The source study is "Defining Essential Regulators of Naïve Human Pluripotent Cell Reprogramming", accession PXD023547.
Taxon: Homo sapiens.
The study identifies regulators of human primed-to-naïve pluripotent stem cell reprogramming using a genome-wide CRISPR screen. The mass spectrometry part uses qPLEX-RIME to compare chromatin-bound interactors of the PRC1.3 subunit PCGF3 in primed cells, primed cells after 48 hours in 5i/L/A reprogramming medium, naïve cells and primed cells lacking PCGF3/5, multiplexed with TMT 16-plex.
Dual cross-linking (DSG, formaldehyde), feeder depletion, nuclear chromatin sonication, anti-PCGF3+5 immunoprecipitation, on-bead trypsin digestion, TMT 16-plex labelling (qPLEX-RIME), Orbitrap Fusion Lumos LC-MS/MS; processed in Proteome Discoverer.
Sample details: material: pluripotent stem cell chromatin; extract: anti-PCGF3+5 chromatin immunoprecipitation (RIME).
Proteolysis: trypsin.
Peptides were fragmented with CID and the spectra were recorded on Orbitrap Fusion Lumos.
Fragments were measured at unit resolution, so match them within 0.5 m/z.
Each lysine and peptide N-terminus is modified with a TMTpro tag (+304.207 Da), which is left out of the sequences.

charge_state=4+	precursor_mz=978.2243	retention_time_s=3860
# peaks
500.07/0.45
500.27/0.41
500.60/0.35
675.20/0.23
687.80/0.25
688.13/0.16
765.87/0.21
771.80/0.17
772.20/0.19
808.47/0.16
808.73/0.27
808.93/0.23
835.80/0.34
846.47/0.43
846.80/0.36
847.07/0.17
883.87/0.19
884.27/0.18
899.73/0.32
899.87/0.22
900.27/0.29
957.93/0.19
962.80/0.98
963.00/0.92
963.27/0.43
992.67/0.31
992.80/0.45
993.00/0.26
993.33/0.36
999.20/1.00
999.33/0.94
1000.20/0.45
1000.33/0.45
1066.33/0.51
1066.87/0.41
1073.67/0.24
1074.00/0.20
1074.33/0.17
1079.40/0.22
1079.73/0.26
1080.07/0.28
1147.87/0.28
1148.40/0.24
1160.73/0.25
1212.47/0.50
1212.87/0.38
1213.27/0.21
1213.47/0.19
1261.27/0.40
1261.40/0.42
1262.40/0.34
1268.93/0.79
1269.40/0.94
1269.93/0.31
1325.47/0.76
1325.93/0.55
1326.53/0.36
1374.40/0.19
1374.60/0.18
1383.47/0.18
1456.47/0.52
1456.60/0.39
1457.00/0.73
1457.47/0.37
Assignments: 675.20 is y5; 808.73 is y13(2+); 999.20 is y16(2+); 772.20 is b8(2+); 900.27 is b10(2+); 957.93 is b11(2+); 993.33 is b12(2+); 1066.33 is b13(2+); 1147.87 is b14(2+); 1212.47 is b15(2+); 1269.40 is b16(2+); 1325.93 is b17(2+); 1456.47 is b19(2+)
Peptide call: ADNNFN[+0.9840]KEQQN[+0.9840]AFYEILNM[+15.9949]PNLNEEQR
Chance of being right: 0.10
Alternative assignments: ADN[+0.9840]NFNKEQQN[+0.9840]AFYEILNM[+15.9949]PNLNEEQR 0.10; ADNN[+0.9840]FNKEQQN[+0.9840]AFYEILNM[+15.9949]PNLNEEQR 0.10; ADNNFN[+0.9840]KEQQNAFYEILN[+0.9840]M[+15.9949]PNLNEEQR 0.10; another sequence or form 0.60
Neutral mass: 3908.868 Da